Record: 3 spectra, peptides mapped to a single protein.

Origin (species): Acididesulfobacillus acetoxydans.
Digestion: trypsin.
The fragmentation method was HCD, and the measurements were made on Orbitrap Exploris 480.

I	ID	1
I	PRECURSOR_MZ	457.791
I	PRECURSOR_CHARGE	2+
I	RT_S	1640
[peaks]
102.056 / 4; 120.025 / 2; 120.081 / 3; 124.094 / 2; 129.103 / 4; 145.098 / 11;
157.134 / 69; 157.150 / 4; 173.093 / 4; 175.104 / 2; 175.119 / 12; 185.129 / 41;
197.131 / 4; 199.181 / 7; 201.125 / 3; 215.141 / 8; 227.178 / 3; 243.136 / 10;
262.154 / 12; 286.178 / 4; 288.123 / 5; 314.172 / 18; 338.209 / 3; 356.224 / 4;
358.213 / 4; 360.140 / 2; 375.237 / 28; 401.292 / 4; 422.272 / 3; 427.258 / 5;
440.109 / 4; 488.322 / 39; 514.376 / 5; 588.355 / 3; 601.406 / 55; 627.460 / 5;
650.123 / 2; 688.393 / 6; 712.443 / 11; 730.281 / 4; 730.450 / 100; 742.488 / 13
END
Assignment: ALELILSR
Assignment confidence: almost certain
Peak assignments:
| m/z | ion |
|---|---|
| 175.119 | y1 |
| 262.154 | y2 |
| 375.237 | y3 |
| 488.322 | y4 |
| 601.406 | y5 |
| 730.450 | y6 |
| 422.272 | y7++ |
| 185.129 | b2 |
| 314.172 | b3 |
| 427.258 | b4 |
| 358.213 | y3-NH3 |
| 712.443 | y6-H2O |
| 157.134 | a2 |
| 286.178 | a3 |
| 199.181 | LI-CO internal |
| 201.125 | LS internal |
| 215.141 | LE-CO internal |
| 227.178 | LI internal |
| 243.136 | LE internal |
| 102.056 | imm(E) |

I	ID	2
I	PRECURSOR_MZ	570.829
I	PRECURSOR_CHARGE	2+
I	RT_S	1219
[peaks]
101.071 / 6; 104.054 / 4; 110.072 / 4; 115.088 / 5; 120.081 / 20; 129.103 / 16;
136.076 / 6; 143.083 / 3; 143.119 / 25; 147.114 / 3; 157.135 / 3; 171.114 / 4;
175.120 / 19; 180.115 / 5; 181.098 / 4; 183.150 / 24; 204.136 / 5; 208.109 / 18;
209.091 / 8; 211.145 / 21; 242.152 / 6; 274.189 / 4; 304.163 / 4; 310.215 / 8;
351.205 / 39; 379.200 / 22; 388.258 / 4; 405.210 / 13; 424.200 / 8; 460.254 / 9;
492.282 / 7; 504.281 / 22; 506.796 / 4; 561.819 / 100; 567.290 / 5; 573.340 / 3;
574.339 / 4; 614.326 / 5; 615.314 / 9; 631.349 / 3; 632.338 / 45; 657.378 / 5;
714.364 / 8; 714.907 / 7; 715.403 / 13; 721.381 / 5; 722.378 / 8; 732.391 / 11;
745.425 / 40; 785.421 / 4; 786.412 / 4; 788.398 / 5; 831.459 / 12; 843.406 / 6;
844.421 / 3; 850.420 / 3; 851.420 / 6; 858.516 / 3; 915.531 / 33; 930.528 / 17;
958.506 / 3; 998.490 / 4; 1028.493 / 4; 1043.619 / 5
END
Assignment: QPGLLQVTER
Assignment confidence: almost certain
Peak assignments:
| m/z | ion |
|---|---|
| 175.120 | y1 |
| 304.163 | y2 |
| 405.210 | y3 |
| 504.281 | y4 |
| 632.338 | y5 |
| 745.425 | y6 |
| 858.516 | y7 |
| 915.531 | y8 |
| 506.796 | y9++ |
| 614.326 | y5-H2O |
| 615.314 | y5-NH3 |
| 208.109 | b2-H2O |
| 209.091 | b2-NH3 |
| 379.200 | b4-NH3 |
| 492.282 | b5-NH3 |
| 101.071 | a1 |
| 561.819 | p-H2O++ |
| 143.119 | GL-CO internal |
| 171.114 | GL internal |
| 242.152 | LQ internal |

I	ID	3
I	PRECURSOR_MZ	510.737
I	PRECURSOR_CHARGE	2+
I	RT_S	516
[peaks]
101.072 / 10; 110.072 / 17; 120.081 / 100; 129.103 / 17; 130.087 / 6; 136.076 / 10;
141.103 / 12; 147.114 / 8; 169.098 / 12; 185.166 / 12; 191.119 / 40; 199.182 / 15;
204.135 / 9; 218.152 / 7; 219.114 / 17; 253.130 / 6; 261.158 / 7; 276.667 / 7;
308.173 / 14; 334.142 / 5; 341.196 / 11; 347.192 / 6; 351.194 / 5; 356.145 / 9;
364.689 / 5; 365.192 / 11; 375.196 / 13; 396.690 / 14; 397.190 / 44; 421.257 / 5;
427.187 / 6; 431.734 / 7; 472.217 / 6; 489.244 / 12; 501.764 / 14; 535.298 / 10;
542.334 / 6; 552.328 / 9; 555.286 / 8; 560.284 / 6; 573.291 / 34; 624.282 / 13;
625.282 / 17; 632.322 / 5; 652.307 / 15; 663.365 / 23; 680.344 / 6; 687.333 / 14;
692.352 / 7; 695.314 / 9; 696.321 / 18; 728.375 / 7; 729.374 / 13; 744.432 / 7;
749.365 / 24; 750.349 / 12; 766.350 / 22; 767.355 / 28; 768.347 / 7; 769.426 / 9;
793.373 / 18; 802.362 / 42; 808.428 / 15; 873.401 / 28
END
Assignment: FADNPEEAK
Assignment confidence: almost certain
Peak assignments:
| m/z | ion |
|---|---|
| 147.114 | y1 |
| 218.152 | y2 |
| 347.192 | y3 |
| 573.291 | y5 |
| 687.333 | y6 |
| 802.362 | y7 |
| 873.401 | y8 |
| 219.114 | b2 |
| 334.142 | b3 |
| 129.103 | y1-H2O |
| 130.087 | y1-NH3 |
| 191.119 | a2 |
| 356.145 | PEE internal |
| 427.187 | PEEA internal |
| 120.081 | imm(F) |
Probable second peptide in the scan: VAHINQVNYNNGGK, charge 3, m/z 509.93; its peaks: y2 204.135, y3 261.158, b3 308.173, b4 421.257, y5 489.244, b5 535.298, y6 652.307, b6 663.365, y7 766.350

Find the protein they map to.
Succinate--CoA ligase [ADP-forming] subunit beta (sucC, A0A8S0WFY4).

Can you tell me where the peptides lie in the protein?
FADNPEEAK (61-69), QPGLLQVTER (216-225), ALELILSR (288-295).

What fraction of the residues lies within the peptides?
Residue count: 27 covered of 371 total (7%).